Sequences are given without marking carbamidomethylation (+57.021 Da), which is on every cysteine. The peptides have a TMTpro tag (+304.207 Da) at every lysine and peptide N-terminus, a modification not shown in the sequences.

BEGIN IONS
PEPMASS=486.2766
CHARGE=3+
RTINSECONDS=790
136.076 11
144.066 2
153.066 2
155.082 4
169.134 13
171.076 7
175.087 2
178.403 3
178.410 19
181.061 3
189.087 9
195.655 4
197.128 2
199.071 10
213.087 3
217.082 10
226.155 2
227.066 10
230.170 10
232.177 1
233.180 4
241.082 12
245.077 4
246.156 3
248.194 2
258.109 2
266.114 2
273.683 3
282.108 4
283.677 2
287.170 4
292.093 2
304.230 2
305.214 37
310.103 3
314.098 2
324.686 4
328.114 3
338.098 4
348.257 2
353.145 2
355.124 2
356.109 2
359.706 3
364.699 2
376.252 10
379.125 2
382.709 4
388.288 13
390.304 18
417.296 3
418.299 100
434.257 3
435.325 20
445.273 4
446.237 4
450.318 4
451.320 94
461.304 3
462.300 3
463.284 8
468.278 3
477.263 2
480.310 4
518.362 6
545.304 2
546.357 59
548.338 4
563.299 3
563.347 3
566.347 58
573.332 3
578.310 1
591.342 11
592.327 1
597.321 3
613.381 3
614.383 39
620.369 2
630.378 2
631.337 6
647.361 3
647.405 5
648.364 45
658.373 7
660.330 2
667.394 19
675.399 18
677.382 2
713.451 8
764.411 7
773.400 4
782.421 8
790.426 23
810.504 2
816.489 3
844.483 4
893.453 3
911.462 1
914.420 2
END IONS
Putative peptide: LQEDTDK [0.99]
Formula: C50[13C]14H107N11[15N]4O22
Calculated mass: 1455.8066 Da
Error: +0.9 ppm
Matched intensity: 57%
Bond coverage: 6 of 6
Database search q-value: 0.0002
Protein's organism: Homo sapiens
Ion assignments: 451.320 y1, 566.347 y2, 283.677 y2^2+, 667.394 y3, 782.421 y4, 911.462 y5, 418.299 b1, 546.357 b2, 675.399 b3, 790.426 b4, 548.338 y2-H2O, 764.411 y4-H2O, 382.709 y4-H2O^2+, 893.453 y5-H2O, 658.373 b3-NH3, 773.400 b4-NH3, 390.304 a1, 518.362 a2, 647.405 a3, 189.087 internal DT-CO, 199.071 internal DT-H2O, 217.082 internal DT, 227.066 internal ED-H2O, 245.077 internal ED, 258.109 internal QE, 305.214 cleaved tag

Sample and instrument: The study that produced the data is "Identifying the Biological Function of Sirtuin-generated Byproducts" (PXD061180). The sample was prepared from Homo sapiens. Conditions of this sample: strain: HCT116; material: cell lysate; extract: soluble fraction after 48-58 °C heat gradient; multiplexed treatments: water control, O-acetyl-ADP-ribose, ADP-ribose, nicotinamide, NAD, AMP (1 mM each). Proteolytic enzyme: trypsin. Data were collected with HCD fragmentation on Orbitrap Fusion Lumos.